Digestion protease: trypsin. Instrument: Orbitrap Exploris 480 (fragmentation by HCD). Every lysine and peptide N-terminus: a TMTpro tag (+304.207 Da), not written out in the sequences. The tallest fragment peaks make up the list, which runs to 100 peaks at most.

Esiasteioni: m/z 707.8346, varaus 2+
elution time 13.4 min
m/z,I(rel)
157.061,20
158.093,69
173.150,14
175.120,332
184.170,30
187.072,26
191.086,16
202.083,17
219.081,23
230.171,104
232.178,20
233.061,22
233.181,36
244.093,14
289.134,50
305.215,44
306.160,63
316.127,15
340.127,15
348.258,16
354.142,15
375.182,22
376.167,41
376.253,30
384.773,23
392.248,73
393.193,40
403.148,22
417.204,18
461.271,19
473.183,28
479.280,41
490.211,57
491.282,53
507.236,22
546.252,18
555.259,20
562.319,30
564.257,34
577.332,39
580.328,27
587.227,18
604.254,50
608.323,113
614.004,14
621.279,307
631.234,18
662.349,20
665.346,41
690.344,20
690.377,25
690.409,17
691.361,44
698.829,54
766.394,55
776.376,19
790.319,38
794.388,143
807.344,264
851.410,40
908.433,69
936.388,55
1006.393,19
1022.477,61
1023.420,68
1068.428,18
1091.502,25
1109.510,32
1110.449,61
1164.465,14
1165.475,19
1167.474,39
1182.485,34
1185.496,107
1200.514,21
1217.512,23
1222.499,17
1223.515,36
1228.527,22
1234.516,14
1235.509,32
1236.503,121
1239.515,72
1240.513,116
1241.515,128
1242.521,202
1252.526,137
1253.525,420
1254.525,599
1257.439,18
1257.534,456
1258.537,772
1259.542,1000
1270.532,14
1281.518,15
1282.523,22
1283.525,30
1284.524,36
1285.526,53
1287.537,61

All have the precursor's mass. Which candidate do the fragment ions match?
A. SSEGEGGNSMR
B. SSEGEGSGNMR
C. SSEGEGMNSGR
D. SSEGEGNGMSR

A, SSEGEGGNSMR.

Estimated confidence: confident, 99%
Fragment ions:
- y1-NH3, 158.09
- y1, 175.12
- int. GEG, 244.09
- y2-NH3, 289.13
- cleaved tag, 305.22
- y2, 306.16
- int. GGNS, 316.13
- y3-H2O, 375.18
- y3-NH3, 376.17
- b1, 392.25
- y3, 393.19
- int. SEGE, 403.15
- b2-H2O, 461.27
- b2, 479.28
- y4-NH3, 490.21
- y4, 507.24
- y5-H2O, 546.25
- y5, 564.26
- a3, 580.33
- y6-NH3, 604.25
- b3, 608.32
- y6, 621.28
- b4, 665.35
- prec-H2O 2+, 698.83
- a5, 766.39
- b5-H2O, 776.38
- y8-NH3, 790.32
- b5, 794.39
- y8, 807.34
- b6, 851.41
- b7, 908.43
- y9, 936.39
- y10-NH3, 1006.39
- b8, 1022.48
- y10, 1023.42
- b9-H2O, 1091.50
- b9, 1109.51
- b10-NH3, 1223.52